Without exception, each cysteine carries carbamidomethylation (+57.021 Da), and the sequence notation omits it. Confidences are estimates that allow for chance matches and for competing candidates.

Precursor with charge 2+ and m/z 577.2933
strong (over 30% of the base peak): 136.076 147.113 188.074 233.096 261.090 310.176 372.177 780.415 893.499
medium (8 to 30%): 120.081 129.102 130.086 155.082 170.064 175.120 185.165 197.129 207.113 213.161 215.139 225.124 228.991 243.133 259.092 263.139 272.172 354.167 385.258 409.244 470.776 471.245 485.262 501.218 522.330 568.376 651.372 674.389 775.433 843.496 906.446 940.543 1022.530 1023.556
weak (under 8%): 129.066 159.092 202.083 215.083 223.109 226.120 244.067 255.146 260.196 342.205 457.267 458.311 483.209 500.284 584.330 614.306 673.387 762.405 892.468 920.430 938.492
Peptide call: MELEEIVYK, 0.99
Formula: C52H84N10O17S
Cleavages seen: 7 of 8
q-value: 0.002
Neutral mass: 1152.572 Da
Peaks accounted for:
147.11,y1
310.18,y2
409.24,y3
522.33,y4
651.37,y5
780.42,y6
893.50,y7
261.09,b2
129.10,y1-18
130.09,y1-17
762.41,y6-18
233.10,a2
185.17,int IV-28
213.16,int IV
215.14,int EL-28
225.12,int EL-18
243.13,int EL
259.09,int EE
263.14,int VY
342.21,int EIV
354.17,int ELE-18
372.18,int ELE
471.25,int EEIV
485.26,int LEEI
501.22,int ELEE
136.08,Y immonium

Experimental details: Sample details: organism: Metallosphaera javensis; material: whole cells; treatment: none (host monoculture). The proteins underwent trypsin digestion. Data were collected with HCD fragmentation on Orbitrap Exploris 480.